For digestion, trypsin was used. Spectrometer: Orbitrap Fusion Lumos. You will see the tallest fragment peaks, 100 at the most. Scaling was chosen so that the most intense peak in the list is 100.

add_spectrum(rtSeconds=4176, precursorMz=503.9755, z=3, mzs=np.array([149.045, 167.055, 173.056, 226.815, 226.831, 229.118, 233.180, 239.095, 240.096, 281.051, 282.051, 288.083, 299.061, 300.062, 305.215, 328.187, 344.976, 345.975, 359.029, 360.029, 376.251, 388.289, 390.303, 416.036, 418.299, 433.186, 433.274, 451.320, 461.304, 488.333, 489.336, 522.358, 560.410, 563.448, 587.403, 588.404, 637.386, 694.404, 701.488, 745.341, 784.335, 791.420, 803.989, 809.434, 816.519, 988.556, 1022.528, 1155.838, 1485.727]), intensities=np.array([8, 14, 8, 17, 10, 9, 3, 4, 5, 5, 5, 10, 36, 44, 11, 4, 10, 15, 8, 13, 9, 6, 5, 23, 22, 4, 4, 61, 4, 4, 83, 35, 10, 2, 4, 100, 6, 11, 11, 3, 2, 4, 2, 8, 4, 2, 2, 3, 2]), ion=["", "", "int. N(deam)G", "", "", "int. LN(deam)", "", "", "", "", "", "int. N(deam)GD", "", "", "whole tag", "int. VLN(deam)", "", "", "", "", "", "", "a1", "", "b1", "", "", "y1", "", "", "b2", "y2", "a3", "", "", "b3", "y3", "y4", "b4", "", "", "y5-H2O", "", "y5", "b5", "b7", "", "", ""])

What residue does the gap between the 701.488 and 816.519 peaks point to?
Taking the difference yields 115.031, in agreement with asparagine (N) with deamidation, residue mass 115.027.

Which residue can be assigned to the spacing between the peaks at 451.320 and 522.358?
For a gap of 71.038, the match is alanine (A), with residue mass 71.037.

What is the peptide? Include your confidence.
- (tmtpro)-LAVLN(deam)GDAK(tmtpro) - confident

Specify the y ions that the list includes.
y1, y2, y3, y4 and y5.

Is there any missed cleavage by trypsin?
None.

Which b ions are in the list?
b1, b2, b3, b4, b5 and b7.

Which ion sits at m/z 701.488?
It is b4 at m/z 701.488: the first 4 residues (LAVL), charge 1+.